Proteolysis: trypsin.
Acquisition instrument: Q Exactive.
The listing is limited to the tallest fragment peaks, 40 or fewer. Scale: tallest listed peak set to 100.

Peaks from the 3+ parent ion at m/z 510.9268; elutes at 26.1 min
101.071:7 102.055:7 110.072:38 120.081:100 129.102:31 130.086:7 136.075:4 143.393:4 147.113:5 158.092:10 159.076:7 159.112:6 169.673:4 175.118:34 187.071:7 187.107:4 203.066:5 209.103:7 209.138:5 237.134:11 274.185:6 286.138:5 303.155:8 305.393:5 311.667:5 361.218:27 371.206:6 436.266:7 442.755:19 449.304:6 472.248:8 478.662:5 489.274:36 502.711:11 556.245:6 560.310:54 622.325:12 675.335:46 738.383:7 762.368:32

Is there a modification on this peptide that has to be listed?
No modifications to list.

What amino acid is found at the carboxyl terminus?
Arginine [R].

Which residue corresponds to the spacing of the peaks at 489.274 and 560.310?
The step is 71.036; alanine (A) has residue mass 71.037 and matches it.

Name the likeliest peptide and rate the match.
1) KAHVGEFSDAQSVR, confident

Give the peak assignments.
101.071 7 imm. Q
102.055 7 imm. E
110.072 38 imm. H
120.081 100 imm. F
129.102 31 none
130.086 7 none
136.075 4 none
143.393 4 none
147.113 5 none
158.092 10 y1-NH3
159.076 7 internal GE-CO
159.112 6 internal SV-CO
169.673 4 none
175.118 34 y1
187.071 7 internal GE
187.107 4 internal SV
203.066 5 internal SD
209.103 7 internal AH
209.138 5 internal HV-CO
237.134 11 internal HV
274.185 6 y2
286.138 5 internal VGE
303.155 8 b6-NH3++
305.393 5 none
311.667 5 b6++
361.218 27 y3
371.206 6 none
436.266 7 b4
442.755 19 none
449.304 6 none
472.248 8 y4-NH3
478.662 5 none
489.274 36 y4
502.711 11 none
556.245 6 none
560.310 54 y5
622.325 12 b6
675.335 46 y6
738.383 7 none
762.368 32 y7

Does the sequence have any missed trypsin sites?
Uncut after K1; total 1.

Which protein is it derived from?
Adenosine deaminase domain-containing protein (HMPREF9195_00683, A0AA87NSR2, Treponema medium), residues 182 to 195.

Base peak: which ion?
m/z 120.081 corresponds to imm. F, i.e. the immonium ion of phenylalanine.

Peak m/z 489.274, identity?
m/z 489.274 is assigned as y4, that is, the last 4 residues (QSVR), charge 1+.